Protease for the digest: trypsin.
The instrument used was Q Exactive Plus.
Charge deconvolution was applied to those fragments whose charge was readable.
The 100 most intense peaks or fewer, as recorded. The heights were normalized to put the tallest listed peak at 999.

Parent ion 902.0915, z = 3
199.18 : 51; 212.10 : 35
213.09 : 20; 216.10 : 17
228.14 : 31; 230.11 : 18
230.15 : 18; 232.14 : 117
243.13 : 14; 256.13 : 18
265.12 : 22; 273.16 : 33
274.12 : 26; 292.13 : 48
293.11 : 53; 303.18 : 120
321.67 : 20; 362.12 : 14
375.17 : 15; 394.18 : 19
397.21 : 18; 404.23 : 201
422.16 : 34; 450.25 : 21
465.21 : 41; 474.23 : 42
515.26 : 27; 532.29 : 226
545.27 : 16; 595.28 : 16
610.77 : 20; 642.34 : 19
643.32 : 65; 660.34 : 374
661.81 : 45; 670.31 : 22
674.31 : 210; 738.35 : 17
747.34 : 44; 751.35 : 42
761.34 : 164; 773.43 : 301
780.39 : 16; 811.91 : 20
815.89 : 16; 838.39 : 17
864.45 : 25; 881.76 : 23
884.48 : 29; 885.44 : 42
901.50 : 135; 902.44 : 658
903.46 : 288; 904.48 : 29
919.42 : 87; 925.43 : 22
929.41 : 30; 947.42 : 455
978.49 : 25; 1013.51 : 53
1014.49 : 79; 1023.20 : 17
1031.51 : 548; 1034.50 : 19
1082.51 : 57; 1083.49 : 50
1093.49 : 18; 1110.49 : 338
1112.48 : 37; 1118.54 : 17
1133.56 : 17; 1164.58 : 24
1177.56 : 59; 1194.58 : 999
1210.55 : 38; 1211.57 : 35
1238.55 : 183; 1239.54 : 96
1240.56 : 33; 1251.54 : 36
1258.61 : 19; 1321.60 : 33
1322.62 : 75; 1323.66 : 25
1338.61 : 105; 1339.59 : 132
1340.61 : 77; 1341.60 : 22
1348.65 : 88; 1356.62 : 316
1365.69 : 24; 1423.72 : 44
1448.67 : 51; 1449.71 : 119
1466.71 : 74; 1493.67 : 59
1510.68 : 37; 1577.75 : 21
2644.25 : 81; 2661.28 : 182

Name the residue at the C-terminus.
Residue: arginine (R).

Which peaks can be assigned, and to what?
y_2 232.14 | y_3 303.18 | y_4 404.23 | y_5 532.29 | y_6 660.34 | y_7 773.43 | y_9 1031.51 | y_10 1194.58 | y_11 1365.69 | y_12 1466.71 | b_4 474.23 | b_5 545.27 | b_6 674.31 | b_7 761.34 | b_8 947.42 | b_9 1110.49 | b_10 1238.55 | b_11 1339.59 | b_12 1510.68 | y_5-NH3 515.26 | y_6-H2O 642.34 | y_6-NH3 643.32 | y_6-H2O(2+) 321.67 | y_8-NH3 885.44 | y_9-H2O 1013.51 | y_9-NH3 1014.49 | y_10-NH3 1177.56 | y_11-NH3 1348.65 | y_12-NH3 1449.71 | y_13-NH3 1577.75 | b_8-H2O 929.41 | b_8-H2O(2+) 465.21 | b_10-H2O(2+) 610.77 | b_11-H2O 1321.60 | b_12-NH3 1493.67 | b_12-NH3(2+) 747.34 | a_8 919.42 | a_10 1210.55 | QT-H2O internal 212.10 | QT internal 230.11 | EL internal 243.13 | YE-CO internal 265.12 | TK(carb) internal 273.16 | SW internal 274.12 | YQ internal 292.13 | YE internal 293.11 | YEE internal 422.16

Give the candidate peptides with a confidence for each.
SRTEAESWYQTK(carb)YEELQQTAGR [probable, 90%]

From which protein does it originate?
Keratin, type II cytoskeletal 5 (KRT5, P13647, Homo sapiens), residues 353 to 374.

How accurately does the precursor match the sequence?
m/z (calc) = 902.0914; error = +0.1 ppm.

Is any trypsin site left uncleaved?
The enzyme failed to cut after R2, giving a count of 1.